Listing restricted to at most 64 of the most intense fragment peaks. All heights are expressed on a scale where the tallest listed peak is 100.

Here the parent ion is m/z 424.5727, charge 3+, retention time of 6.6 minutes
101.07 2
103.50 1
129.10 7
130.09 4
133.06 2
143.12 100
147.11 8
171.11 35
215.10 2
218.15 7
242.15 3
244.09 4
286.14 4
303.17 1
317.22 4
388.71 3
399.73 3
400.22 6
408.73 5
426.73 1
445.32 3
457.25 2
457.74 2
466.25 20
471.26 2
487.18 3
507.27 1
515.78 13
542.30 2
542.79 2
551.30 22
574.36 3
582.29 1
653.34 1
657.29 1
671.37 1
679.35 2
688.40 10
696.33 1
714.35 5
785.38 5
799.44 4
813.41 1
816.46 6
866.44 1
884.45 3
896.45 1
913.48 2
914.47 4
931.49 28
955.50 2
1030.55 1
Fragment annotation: 147.11 y1 +K, 218.15 y2 +A, 317.22 y3 +V, 445.32 y4 +K, 574.36 y5 +E, 688.40 y6 +N, 816.46 y7 +Q, 408.73 y7++, 931.49 y8 +D, 466.25 y8++, 515.78 y9++ +V, 551.30 y10++ +A, 171.11 b2 +AV, 242.15 b3 +A, 129.10 y1-H2O, 130.09 y1-NH3, 671.37 y6-NH3, 799.44 y7-NH3, 399.73 y7-H2O++, 400.22 y7-NH3++, 913.48 y8-H2O, 914.47 y8-NH3, 457.25 y8-H2O++, 457.74 y8-NH3++, 507.27 y9-NH3++, 542.30 y10-H2O++, 542.79 y10-NH3++, 143.12 a2, 215.10 internal VD, 244.09 internal DQ, 286.14 internal AVD, 471.26 internal NEKV, 487.18 internal DQNE, 101.07 immonium Q
ID: AVAVDQNEKVAK 0.99
PTMs: none | Chemical formula: C54H94N16O19 | Bond coverage: 10 of 11 | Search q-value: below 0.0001 | Taxon: Acididesulfobacillus acetoxydans | Residues the ladder does not order: A1-V2

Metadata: The specimen is from Acididesulfobacillus acetoxydans. Recorded for this sample: strain: DSM 29876; material: cells; medium: anoxic basal medium with glycerol and yeast extract; time: mid-exponential phase; treatment: sulfate as electron acceptor (20 mM sulfate). The protease used was trypsin. How were the spectra acquired? On Orbitrap Exploris 480, using HCD.